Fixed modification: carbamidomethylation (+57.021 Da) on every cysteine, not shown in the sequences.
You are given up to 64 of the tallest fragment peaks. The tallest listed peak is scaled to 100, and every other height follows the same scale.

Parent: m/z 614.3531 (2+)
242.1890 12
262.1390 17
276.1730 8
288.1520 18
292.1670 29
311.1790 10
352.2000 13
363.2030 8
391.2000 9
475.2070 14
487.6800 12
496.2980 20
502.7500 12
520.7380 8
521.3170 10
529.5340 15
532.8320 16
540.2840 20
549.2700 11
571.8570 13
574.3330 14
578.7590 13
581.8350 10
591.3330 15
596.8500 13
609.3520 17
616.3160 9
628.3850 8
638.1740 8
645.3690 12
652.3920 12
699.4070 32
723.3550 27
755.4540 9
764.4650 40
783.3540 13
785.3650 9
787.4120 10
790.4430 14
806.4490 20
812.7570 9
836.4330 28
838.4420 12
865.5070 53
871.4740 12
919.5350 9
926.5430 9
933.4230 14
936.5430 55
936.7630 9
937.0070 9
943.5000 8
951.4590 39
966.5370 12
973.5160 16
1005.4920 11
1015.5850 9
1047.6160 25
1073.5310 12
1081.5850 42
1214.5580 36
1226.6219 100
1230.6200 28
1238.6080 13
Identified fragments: 764.4650 y6 | 865.5070 y7 +T | 936.5430 y8 +A | 292.1670 b2 +YK | 363.2030 b3 +A | 1081.5850 b9 | 1047.6160 y9-17
Candidate sequences:
1. YKATLLDIYK (fairly high)
Modified residues: none; Molecular formula: C59H94N12O16; Calculated monoisotopic mass: 1226.6911 Da; Precursor mass error: +0.5 ppm; Share of listed intensity explained: 22%; Bond coverage: 4 of 9; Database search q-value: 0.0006; From protein: Complement C5 (C5, P01031); Position in protein: 1577-1586; Taxon: Homo sapiens

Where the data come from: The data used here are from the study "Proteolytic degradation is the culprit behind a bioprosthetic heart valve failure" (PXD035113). organism=Homo sapiens. Digest: trypsin. What were the spectra measured on? maXis.